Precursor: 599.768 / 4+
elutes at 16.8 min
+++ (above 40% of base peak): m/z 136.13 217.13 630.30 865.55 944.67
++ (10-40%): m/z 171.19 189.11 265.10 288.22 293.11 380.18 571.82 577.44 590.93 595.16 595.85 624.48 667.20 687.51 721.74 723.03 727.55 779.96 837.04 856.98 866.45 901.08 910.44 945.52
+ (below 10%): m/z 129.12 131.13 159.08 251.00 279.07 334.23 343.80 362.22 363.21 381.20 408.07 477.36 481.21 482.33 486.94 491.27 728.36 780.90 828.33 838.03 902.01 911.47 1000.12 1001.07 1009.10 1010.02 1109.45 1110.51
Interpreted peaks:
m/z 251.00: y4++
m/z 343.80: y6++ +GE
m/z 486.94: y9++ +GTK
m/z 1109.45: y10+ +H
m/z 687.51: y12++ +TY
m/z 723.03: y13++ +A
m/z 779.96: y14++ +N
m/z 837.04: y15++ +N
m/z 865.55: y16++ +G
m/z 577.44: y16+++
m/z 901.08: y17++ +A
m/z 944.67: y18++ +S
m/z 630.30: y18+++
m/z 727.55: y20+++ +YE
m/z 217.13: b2+ +TD
m/z 380.18: b3+ +Y
m/z 667.20: b6+ +ESA
m/z 1000.12: y19-H2O++
m/z 362.22: b3-H2O+
m/z 491.27: b4-H2O+
m/z 189.11: a2+
m/z 481.21: a4+
m/z 136.13: immonium Y
m/z 381.20: b3+ M+1
m/z 1110.51: y10+ M+1
Assignment: TDYESAGNNATYHGTKGEHTSR (prob. 0.99)
Molecular formula: C98H146N32O39
Calculated monoisotopic mass: 2395.0425 Da
Matched intensity: 62%
Bond coverage: 13 of 21
Species: Mus musculus
Stretches of unproven order: T1-D2, T11-Y12, G14-K16, G17-E18, H19-R22

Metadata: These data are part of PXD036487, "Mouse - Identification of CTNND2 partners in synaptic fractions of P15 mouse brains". This sample is of Mus musculus origin. Sample conditions: strain: Swiss; material: brain synaptic membrane fraction; time: postnatal day 15. Proteolysis was carried out with trypsin. Acquisition details: instrument Orbitrap Fusion, fragmentation HCD. Expect fragment mass errors of up to 0.5 m/z.